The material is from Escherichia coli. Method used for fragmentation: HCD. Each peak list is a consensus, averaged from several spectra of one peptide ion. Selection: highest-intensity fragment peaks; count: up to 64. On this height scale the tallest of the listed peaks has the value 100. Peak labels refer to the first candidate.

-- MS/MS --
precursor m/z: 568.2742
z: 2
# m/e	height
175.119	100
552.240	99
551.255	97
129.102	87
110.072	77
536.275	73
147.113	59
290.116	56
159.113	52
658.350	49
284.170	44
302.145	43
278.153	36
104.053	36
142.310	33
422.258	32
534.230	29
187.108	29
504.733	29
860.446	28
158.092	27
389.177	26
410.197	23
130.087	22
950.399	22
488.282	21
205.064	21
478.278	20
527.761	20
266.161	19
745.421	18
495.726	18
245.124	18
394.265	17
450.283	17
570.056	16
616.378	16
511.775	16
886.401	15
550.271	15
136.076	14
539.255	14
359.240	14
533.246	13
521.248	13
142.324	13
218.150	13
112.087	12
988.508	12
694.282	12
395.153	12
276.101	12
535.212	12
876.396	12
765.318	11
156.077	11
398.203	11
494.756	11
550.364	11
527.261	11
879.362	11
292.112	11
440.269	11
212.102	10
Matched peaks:
- y1, 175.12
- y3, 359.24
- y4, 488.28
- y5, 616.38
- y6, 745.42
- y7, 860.45
- y9, 988.51
- y9^2, 494.76
- b2, 205.06
- b3, 276.10
- y1-NH3, 158.09
- b3-CH4SO, 212.10
- parent-CH4SO^2, 536.28
- M immonium, 104.05
- R-NH3 immonium, 112.09
Best match: M(+15.99)GADEKEAIR
Match confidence: very strong
Modified residues: oxidation on M1
Elemental formula: C45H78N14O18S
Theoretical neutral mass: 1134.5339 Da
Share of listed intensity explained: 23%
Bond coverage: 8 of 9
Order not fixed by the main ion series: A8-I9